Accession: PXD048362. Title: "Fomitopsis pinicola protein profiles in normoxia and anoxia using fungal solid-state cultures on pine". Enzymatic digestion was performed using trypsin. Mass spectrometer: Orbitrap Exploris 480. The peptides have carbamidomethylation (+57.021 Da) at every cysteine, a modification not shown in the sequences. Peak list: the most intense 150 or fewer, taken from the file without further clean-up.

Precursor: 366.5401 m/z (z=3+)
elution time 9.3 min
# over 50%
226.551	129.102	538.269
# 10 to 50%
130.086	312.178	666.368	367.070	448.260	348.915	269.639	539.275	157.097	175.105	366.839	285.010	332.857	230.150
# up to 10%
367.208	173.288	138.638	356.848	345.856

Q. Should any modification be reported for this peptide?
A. Modifications to report: none.

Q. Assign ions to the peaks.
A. a2 = 175.105, y4^2+ = 269.639, y2 = 312.178, y8^3+ = 332.857, y7^2+ = 448.260, y4 = 538.269, y4 isotope = 539.275, y5 = 666.368

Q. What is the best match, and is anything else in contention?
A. TTTKKPEHR - confident, 99%